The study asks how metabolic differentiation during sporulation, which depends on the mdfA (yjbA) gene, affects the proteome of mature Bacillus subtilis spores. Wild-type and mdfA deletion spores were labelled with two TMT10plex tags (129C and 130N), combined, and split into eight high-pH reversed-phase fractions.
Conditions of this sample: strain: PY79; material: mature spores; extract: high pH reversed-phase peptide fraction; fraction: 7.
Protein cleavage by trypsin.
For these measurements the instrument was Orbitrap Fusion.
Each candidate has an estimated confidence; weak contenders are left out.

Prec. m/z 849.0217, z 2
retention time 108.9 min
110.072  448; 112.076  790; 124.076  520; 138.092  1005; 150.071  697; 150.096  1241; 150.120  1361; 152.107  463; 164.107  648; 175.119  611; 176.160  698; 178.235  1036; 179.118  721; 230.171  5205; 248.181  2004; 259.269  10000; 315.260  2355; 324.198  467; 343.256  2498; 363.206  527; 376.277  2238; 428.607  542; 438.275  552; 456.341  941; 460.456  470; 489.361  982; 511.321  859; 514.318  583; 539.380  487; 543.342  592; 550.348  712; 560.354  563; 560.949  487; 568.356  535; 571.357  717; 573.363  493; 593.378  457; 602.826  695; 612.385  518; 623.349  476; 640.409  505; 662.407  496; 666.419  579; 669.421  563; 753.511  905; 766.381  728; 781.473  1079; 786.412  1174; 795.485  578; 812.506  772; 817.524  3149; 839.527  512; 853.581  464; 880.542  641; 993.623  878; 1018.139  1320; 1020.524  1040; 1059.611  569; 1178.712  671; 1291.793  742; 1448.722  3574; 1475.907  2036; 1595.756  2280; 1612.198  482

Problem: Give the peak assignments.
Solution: 376.277 is y1 +K(tmt), 489.361 is y2 +L, 781.473 is y4 +YE, 880.542 is y5 +V, 993.623 is y6 +L, 343.256 is b1 +(tmt)-I, 456.341 is b2 +L, 539.380 is b3-CH4SO, 753.511 is b5-CH4SO, 315.260 is a1, 230.171 is tag ion

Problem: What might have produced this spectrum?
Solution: (tmt)-ILM(ox)TLVYELK(tmt)
Certainty: 99%

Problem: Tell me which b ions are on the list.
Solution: b1 and b2.

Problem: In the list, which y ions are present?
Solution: y1, y2, y4, y5 and y6.